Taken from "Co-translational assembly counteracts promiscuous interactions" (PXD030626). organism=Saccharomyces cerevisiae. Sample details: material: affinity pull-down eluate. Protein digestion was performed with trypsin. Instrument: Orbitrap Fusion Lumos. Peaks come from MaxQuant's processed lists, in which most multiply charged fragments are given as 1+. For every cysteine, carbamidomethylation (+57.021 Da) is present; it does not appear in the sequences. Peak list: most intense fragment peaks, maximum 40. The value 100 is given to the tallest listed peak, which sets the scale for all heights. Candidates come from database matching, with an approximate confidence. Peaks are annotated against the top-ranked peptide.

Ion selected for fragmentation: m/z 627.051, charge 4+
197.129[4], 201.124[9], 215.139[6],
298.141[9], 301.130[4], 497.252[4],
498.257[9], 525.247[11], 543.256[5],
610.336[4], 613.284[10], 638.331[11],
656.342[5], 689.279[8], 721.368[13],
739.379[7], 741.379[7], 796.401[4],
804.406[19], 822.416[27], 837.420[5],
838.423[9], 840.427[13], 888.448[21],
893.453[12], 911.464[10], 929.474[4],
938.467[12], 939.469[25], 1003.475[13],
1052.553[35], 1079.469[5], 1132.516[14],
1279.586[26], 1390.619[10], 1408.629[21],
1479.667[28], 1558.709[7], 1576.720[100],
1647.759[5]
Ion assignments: y4 (498.257), y5 +D (613.284), y6 +K (741.379), y7 +F (888.448), y8 +D (1003.475), y9 +E (1132.516), y10 +F (1279.586), y11 +E (1408.629), y12 +A (1479.667), y13 +P (1576.720), y14 +A (1647.759), b4 (543.256), b5 +I (656.342), b8 +TTA (929.474), y5-H2O(2+) (298.141), y11-H2O (1390.619), y13-H2O (1558.709), b4-H2O (525.247), b5-H2O (638.331), b6-H2O (739.379), b7-H2O (840.427), b8-H2O (911.464), a2 (215.139), int. YH (301.130), int. PAEFED (689.279)
Candidates, best first:
1) EIYHITTAPAEFEDFKDYSTK (confidence 99%)
PTMs: none; Share of listed intensity explained: 66%; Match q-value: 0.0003; Source protein: Protein PSP2 (PSP2, P50109); Residues: 194-214; Protein's organism: Saccharomyces cerevisiae